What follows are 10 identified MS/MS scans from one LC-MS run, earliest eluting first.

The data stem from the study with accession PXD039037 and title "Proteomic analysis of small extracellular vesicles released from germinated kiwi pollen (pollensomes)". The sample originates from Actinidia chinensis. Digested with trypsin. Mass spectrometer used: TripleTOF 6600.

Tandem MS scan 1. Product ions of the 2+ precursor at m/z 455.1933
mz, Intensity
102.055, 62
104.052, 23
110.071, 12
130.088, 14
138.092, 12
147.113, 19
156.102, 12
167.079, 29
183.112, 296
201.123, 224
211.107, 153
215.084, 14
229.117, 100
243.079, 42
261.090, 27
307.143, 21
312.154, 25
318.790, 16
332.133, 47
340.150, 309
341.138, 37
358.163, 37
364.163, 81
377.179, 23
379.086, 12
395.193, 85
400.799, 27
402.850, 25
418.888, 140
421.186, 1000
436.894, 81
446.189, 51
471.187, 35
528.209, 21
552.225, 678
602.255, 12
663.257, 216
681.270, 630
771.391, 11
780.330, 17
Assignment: EVEMGGC(+57.02)K
Confidence in the match: 0.99
Molecular formula: C35H60N10O14S2 | Precursor error: -1.3 ppm | Residues whose order the peaks leave open: none
What each peak is:
147.113 → y1
307.143 → y2
364.163 → y3
421.186 → y4
552.225 → y5
681.270 → y6
341.138 → y6^2+
780.330 → y7
229.117 → b2
358.163 → b3
130.088 → y1-NH3
663.257 → y6-H2O
332.133 → y6-H2O^2+
211.107 → b2-H2O
340.150 → b3-H2O
471.187 → b4-H2O
528.209 → b5-H2O
102.055 → a1
201.123 → a2
446.189 → precursor-H2O^2+
243.079 → EM-H2O internal
261.090 → EM internal
104.052 → imm. M

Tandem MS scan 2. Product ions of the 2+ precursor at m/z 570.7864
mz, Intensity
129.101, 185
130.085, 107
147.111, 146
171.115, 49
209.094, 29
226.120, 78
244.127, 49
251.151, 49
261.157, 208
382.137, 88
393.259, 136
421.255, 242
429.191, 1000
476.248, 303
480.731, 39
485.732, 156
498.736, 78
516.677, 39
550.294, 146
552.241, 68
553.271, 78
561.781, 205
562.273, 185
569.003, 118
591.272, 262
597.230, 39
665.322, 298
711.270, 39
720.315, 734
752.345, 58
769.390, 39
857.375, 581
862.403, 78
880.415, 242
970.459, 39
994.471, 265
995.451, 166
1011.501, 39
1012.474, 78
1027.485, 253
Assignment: LGIHEDSQNK
Confidence in the match: 0.99
Molecular formula: C47H77N15O18 | Precursor error: +1.0 ppm | Residues whose order the peaks leave open: none
What each peak is:
147.111 → y1
261.157 → y2
476.248 → y4
591.272 → y5
720.315 → y6
857.375 → y7
429.191 → y7^2+
970.459 → y8
485.732 → y8^2+
1027.485 → y9
171.115 → b2
421.255 → b4
550.294 → b5
665.322 → b6
752.345 → b7
880.415 → b8
994.471 → b9
129.101 → y1-H2O
130.085 → y1-NH3
244.127 → y2-NH3
862.403 → b8-H2O
393.259 → a4
561.781 → precursor-H2O^2+
562.273 → precursor-NH3^2+
251.151 → IH internal
382.137 → HED internal

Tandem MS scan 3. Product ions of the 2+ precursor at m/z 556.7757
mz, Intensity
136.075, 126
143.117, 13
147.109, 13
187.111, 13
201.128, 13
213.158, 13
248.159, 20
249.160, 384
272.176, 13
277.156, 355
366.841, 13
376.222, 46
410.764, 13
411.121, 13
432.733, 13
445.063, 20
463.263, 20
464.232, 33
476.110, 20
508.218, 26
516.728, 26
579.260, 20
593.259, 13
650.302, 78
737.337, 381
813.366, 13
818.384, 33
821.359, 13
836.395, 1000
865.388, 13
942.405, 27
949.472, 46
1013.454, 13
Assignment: YIVSADTDTK
Confidence in the match: 0.99
Molecular formula: C48H77N11O19 | Precursor error: -2.6 ppm | Species: Actinidia chinensis | Residues whose order the peaks leave open: T7-D8, T9-K10
What each peak is:
248.159 → y2
464.232 → y4
579.260 → y5
650.302 → y6
737.337 → y7
836.395 → y8
949.472 → y9
277.156 → b2
376.222 → b3
463.263 → b4
865.388 → b8
818.384 → y8-H2O
249.160 → a2
213.158 → IV internal
136.075 → imm. Y

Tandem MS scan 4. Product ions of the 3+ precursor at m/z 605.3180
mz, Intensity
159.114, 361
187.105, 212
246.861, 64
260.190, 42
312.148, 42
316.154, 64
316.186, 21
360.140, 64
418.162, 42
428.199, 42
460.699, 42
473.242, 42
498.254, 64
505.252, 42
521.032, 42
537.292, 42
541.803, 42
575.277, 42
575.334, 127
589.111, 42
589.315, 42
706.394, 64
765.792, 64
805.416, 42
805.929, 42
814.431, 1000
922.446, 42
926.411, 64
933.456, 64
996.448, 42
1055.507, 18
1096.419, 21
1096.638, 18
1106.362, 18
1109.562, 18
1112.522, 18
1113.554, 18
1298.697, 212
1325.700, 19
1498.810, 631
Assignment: SVESLSRPQQLTQQGR
Confidence in the match: 0.90
Molecular formula: C74H128N26O27 | Precursor error: -6.6 ppm | Species: Actinidia chinensis | Residues whose order the peaks leave open: S1-V2, S6-R16
What each peak is:
1298.697 → y11
706.394 → y12^2+
1498.810 → y13
814.431 → y14^2+
316.154 → b3
498.254 → b5-H2O
159.114 → a2

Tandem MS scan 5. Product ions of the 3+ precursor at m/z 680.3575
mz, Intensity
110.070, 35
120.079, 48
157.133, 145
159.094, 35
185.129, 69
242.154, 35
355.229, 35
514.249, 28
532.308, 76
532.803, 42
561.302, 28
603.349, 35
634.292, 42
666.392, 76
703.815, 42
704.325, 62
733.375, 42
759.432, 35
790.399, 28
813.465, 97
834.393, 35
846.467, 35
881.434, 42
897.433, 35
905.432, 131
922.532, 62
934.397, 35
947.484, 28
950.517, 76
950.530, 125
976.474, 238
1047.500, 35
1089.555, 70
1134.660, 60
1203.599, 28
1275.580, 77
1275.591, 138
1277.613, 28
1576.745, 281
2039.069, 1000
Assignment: GLLRPEFHIAAQNC(+57.02)WVK
Confidence in the match: 0.90
Molecular formula: C93H143N27O23S | Precursor error: -3.1 ppm | Species: Actinidia chinensis | Residues whose order the peaks leave open: G1-E6, Q12-W15, V16-K17
What each peak is:
834.393 → y6
905.432 → y7
976.474 → y8
1089.555 → y9
666.392 → b6
813.465 → b7
950.517 → b8
532.308 → b9^2+
1134.660 → b10
603.349 → b11^2+
897.433 → b15^2+
922.532 → a8
2039.069 → precursor
110.070 → imm. H
120.079 → imm. F
159.094 → imm. W

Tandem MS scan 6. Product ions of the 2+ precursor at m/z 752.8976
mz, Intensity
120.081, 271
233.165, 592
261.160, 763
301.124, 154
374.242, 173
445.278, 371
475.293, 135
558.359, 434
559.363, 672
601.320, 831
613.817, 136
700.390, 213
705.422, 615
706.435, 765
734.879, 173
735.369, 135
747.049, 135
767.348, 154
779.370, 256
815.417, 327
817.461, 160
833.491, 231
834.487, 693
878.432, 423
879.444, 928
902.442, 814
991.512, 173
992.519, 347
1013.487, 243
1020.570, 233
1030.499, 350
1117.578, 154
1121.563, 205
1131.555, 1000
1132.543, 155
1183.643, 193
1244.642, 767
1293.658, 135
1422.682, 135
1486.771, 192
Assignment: FLLTQSDVPDIEK
Confidence in the match: 0.99
Molecular formula: C68H109N15O23 | Precursor error: -0.9 ppm | Species: Actinidia chinensis | Residues whose order the peaks leave open: F1-L2, P9-K13
What each peak is:
601.320 → y5
700.390 → y6
815.417 → y7
902.442 → y8
1030.499 → y9
1131.555 → y10
1244.642 → y11
261.160 → b2
374.242 → b3
475.293 → b4
1013.487 → y9-NH3
613.817 → y11-H2O^2+
233.165 → a2
120.081 → imm. F

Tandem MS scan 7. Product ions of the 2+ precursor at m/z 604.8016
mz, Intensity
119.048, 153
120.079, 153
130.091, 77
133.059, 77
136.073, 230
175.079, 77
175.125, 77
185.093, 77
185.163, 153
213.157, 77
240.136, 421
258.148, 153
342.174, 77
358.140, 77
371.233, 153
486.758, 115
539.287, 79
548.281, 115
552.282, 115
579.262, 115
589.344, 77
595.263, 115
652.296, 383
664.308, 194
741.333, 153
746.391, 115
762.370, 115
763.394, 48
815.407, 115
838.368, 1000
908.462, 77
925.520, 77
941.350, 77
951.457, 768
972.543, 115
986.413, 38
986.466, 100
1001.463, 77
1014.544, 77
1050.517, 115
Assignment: GTVLWFDDQK
Confidence in the match: 0.90
Molecular formula: C56H81N13O17 | Precursor error: +1.1 ppm | Species: Actinidia chinensis | Residues whose order the peaks leave open: G1-T2, F6-K10
What each peak is:
652.296 → y5
838.368 → y6
951.457 → y7
1050.517 → y8
258.148 → b3
371.233 → b4
240.136 → b3-H2O
539.287 → b5-H2O
120.079 → imm. F

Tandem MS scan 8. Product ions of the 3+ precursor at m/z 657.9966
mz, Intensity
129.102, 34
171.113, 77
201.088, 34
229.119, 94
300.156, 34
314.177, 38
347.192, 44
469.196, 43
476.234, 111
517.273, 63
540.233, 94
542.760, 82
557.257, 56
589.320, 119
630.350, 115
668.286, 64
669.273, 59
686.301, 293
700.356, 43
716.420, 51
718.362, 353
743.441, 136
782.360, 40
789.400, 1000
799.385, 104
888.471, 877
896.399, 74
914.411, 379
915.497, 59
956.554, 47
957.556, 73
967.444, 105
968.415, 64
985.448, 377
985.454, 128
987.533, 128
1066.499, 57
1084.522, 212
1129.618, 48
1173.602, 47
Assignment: QLDEAEIDAVVAEIEAEK
Confidence in the match: 0.99
Molecular formula: C84H138N20O34 | Precursor error: -0.2 ppm | Species: Actinidia chinensis | Residues whose order the peaks leave open: Q1-A5, A16-K18
What each peak is:
347.192 → y3
476.234 → y4
589.320 → y5
718.362 → y6
789.400 → y7
888.471 → y8
987.533 → y9
1173.602 → y11
557.257 → b5
686.301 → b6
799.385 → b7
914.411 → b8
985.448 → b9
1084.522 → b10
129.102 → y1-H2O
700.356 → y6-H2O
469.196 → b4-NH3
540.233 → b5-NH3
668.286 → b6-H2O
669.273 → b6-NH3
782.360 → b7-NH3
896.399 → b8-H2O
967.444 → b9-H2O
968.415 → b9-NH3
1066.499 → b10-H2O
171.113 → AV internal
201.088 → EA internal
229.119 → LD internal
300.156 → IDA internal

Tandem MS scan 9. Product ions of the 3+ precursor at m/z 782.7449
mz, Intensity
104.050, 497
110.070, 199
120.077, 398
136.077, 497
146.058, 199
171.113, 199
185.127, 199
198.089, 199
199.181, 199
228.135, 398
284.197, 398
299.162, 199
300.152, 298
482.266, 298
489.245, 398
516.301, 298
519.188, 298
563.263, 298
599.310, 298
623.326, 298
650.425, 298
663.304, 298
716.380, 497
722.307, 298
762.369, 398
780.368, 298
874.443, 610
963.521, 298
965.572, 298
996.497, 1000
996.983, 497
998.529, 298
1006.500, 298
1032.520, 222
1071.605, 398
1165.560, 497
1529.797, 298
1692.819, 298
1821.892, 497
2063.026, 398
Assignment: GLIAGIEYPLLAEHISEYMAR
Confidence in the match: 0.90
Molecular formula: C107H168N26O31S | Precursor error: +1.7 ppm | Species: Actinidia chinensis | Residues whose order the peaks leave open: G1-L2, G5-I6, P9-R21
What each peak is:
1529.797 → y13
1692.819 → y14
1821.892 → y15
996.497 → y17^2+
2063.026 → y18
171.113 → b2
284.197 → b3
110.070 → imm. H
136.077 → imm. Y

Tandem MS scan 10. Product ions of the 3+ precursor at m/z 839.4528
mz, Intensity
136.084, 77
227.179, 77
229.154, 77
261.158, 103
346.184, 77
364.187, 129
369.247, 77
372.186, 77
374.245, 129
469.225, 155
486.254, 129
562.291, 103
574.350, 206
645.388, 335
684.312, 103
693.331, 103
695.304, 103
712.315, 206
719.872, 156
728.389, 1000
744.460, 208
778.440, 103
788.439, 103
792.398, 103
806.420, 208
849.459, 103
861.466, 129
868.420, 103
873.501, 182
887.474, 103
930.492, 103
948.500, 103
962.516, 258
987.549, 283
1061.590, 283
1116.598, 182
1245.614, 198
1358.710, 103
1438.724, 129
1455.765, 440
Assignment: LSYITDIVGVPLEENEVASLLNK
Confidence in the match: 0.99
Molecular formula: C113H186N26O38 | Precursor error: -2.2 ppm | Species: Actinidia chinensis | Residues whose order the peaks leave open: L1-Y3, I4-I7, V8-G9, S19-L20, N22-K23
What each peak is:
261.158 → y2
374.245 → y3
574.350 → y5
645.388 → y6
744.460 → y7
873.501 → y8
987.549 → y9
1116.598 → y10
1245.614 → y11
1358.710 → y12
1455.765 → y13
728.389 → y13^2+
364.187 → b3
806.420 → b7
962.516 → b9
1061.590 → b10
1438.724 → y13-NH3
719.872 → y13-NH3^2+
887.474 → b8-H2O
369.247 → IVGV internal
469.225 → PLEE internal
712.315 → PLEENE internal